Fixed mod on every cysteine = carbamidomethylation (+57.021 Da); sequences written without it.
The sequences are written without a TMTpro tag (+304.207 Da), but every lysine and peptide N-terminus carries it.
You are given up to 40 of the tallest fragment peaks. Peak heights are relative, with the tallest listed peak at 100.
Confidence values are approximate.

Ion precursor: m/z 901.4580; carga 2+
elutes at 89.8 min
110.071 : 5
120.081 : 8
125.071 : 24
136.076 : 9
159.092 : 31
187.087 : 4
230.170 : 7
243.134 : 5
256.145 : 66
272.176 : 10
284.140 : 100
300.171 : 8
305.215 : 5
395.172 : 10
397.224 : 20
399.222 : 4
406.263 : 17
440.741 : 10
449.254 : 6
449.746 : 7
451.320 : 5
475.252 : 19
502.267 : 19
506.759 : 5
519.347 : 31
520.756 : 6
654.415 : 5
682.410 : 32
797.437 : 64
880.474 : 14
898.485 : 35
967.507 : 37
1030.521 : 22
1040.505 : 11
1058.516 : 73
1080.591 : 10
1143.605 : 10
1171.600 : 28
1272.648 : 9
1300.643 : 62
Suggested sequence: TLYDTCIEPWLS (99%)
Mass error: +4.8 ppm
Taxon: Mus musculus
Measured neutral mass: 1800.901 Da
Assignments: {"502.267": "y4", "406.263": "b1", "519.347": "b2", "682.410": "b3", "797.437": "b4", "898.485": "b5", "1058.516": "b6", "1171.600": "b7", "1300.643": "b8", "880.474": "b5-H2O", "1040.505": "b6-H2O", "654.415": "a3", "1030.521": "a6", "1143.605": "a7", "1272.648": "a8", "243.134": "int IE", "256.145": "int PW-CO", "272.176": "int WL-CO", "284.140": "int PW", "300.171": "int WL", "397.224": "int PWL", "136.076": "Y immonium", "159.092": "W immonium", "305.215": "intact tag"}

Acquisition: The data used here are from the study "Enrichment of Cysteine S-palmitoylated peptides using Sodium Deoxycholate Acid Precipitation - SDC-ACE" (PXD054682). The study covers Acyrthosiphon pisum and Mus musculus. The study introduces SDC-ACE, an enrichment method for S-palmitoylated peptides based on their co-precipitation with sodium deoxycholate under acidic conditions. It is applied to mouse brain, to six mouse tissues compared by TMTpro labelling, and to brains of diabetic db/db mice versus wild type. Conditions of this sample: material: tissue membrane protein fraction (pooled TMT mix of six tissues); tmt channels: kidney, heart, brain, liver, brown adipose tissue, white adipose tissue (2 replicates each), tissue mixture; extract: SDC-ACE enriched de-palmitoylated peptides; method: TMTpro labelling, high pH RP fractionation, Orbitrap Exploris 480, HCD; fraction: high pH fraction 05. The peptides result from digestion with trypsin. Which fragmentation method? HCD.